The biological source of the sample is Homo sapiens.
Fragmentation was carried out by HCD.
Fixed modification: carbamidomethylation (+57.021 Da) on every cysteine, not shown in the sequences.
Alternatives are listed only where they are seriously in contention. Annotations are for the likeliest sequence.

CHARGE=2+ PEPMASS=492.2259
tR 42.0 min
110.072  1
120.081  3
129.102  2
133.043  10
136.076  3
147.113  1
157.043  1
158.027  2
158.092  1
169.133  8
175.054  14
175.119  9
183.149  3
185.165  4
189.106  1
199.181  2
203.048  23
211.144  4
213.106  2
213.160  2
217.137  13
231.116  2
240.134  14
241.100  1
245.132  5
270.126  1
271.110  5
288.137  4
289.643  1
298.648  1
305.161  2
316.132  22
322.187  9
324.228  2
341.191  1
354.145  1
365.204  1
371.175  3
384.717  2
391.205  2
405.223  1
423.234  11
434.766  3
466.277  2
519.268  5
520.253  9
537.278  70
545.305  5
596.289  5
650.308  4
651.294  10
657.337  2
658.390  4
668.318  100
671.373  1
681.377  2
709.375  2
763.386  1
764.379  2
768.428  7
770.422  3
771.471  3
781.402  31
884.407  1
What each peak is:
* 175.119 = y1 +R
* 322.187 = y2 +F
* 423.234 = y3 +T
* 537.278 = y4 +N
* 668.318 = y5 +M
* 781.402 = y6 +I
* 391.205 = y6^2
* 203.048 = b1 +[+42.0106]-C
* 316.132 = b2 +I
* 158.092 = y1-NH3
* 305.161 = y2-NH3
* 405.223 = y3-H2O
* 519.268 = y4-H2O
* 520.253 = y4-NH3
* 650.308 = y5-H2O
* 651.294 = y5-NH3
* 763.386 = y6-H2O
* 764.379 = y6-NH3
* 175.054 = a1
* 288.137 = a2
* 217.137 = IM-CO internal
* 245.132 = IM internal
* 120.081 = imm F
* 133.043 = imm C(cam)
Top hit: [+42.0106]-CIMNTFR (0.99)
Modified residues: acetylation on the N-terminus; Elemental formula: C41H66N12O12S2; Theoretical neutral mass: 982.4365 Da; Backbone bonds with an ion: 6 of 6; Species: Homo sapiens